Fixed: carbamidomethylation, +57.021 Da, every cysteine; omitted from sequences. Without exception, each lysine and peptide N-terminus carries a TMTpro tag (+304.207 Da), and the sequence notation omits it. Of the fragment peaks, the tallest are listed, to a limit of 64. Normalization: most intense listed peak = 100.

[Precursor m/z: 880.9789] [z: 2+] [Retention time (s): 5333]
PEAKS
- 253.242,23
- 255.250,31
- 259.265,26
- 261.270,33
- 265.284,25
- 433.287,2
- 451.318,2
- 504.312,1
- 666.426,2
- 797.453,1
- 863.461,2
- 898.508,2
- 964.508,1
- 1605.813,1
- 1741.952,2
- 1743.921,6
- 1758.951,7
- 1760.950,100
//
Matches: {"QAVMETMSQK": 0.90}
Modifications: only the fixed ones; Molecular formula: C62[13C]14H131N15[15N]4O23S2; Precursor mass error: -1.4 ppm; Explained intensity: 41%; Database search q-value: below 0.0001; Taxon: Cricetulus griseus; Neutral mass: 1759.943 Da; Order not fixed by the main ion series: Q1-A2, V3-E5, M7-Q9
Fragment matches: y(1) = 451.318; b(2) = 504.312; y(4) = 797.453; b(5) = 863.461; y(5) = 898.508; b(6) = 964.508; precursor = 1760.950

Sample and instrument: The specimen is from Cricetulus griseus. The sample: run type: fraction series; strain: CHO-K1 GS; material: cells; extract: tryptic peptides, high pH reversed-phase fraction; fraction: fraction 3. Enzyme: trypsin. Measured on timsTOF Pro.